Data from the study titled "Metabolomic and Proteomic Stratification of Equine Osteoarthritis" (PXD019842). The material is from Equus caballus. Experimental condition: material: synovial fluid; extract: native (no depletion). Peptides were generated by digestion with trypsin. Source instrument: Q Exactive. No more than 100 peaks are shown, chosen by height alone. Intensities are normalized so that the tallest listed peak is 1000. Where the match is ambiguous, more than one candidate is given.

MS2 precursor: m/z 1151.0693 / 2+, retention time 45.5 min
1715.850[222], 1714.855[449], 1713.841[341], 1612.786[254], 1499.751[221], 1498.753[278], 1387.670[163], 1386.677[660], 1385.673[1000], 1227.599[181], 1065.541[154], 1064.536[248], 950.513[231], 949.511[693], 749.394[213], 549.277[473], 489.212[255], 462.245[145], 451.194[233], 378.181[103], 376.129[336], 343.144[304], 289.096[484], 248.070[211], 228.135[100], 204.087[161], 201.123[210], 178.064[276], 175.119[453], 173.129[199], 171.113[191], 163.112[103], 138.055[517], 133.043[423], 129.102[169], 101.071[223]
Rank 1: LSC(cam)QVTNLGTYDSLSISWTR, probability 99%
Formula: C99H157N27O34S
Theoretical neutral mass: 2300.1107 Da
Precursor mass error: +5.8 ppm
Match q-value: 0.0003
From protein: Ig mu chain C region (IGHM, A0A3Q2H908)
Order taken from the database: L1-S2, C3-Q4, G9-T10, S13-L14, S15-I16, W18-T19
Fragment matches:
101.071 imm(Q)
133.043 imm(C(cam))
171.113 internal-LG
173.129 a2+
175.119 y1+
201.123 b2+
228.135 internal-QV
248.070 internal-SC(cam)
289.096 internal-C(cam)Q
343.144 b3-H2O+
376.129 internal-SC(cam)Q
462.245 y3+
489.212 b4+
549.277 y4+
749.394 y6+
949.511 y8+
950.513 y8+ isotope
1064.536 y9+
1065.541 y9+ isotope
1227.599 y10+
1385.673 y12+
1386.677 y12+ isotope
1387.670 y12+ 2nd isotope
1498.753 y13+
1499.751 y13+ isotope
1612.786 y14+
1713.841 y15+
1714.855 y15+ isotope
1715.850 y15+ 2nd isotope